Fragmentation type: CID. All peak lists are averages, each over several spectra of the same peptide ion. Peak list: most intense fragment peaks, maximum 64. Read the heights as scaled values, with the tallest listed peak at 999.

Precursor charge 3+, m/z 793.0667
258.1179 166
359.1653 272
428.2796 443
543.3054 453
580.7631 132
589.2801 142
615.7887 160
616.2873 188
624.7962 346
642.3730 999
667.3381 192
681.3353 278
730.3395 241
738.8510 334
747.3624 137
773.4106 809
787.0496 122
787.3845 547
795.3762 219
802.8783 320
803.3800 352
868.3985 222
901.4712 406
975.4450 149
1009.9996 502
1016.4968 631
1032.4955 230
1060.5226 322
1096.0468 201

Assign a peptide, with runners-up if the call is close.
WATPQLHDIDALDQMVDPALK - secure

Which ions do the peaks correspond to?
258.12: b2
359.17: b3
428.28: y4
543.31: y5
580.76: b10-NH3 2+
589.28: b10 2+
615.79: b11-H2O 2+
616.29: b11-NH3 2+
624.80: b11 2+
642.37: y6
681.34: b12 2+
730.34: b13-NH3 2+
738.85: b13 2+
773.41: y7
787.05: precursor-H2O 3+
787.38: precursor-NH3 3+
802.88: b14 2+
803.38: b14 2+ 13C
868.40: b15 2+
901.47: y8
975.45: b17 2+
1010.00: y18 2+
1016.50: y9
1060.52: y19 2+
1096.05: y20 2+

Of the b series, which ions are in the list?
b2, b3, b10, b11, b12, b13, b14, b15 and b17.

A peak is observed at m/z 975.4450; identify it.
m/z 975.4450 is labelled b17 2+, which refers to the first 17 residues (WATPQLHDIDALDQMVD), charge 2+.

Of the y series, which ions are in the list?
y4, y5, y6, y7, y8, y9, y18, y19 and y20.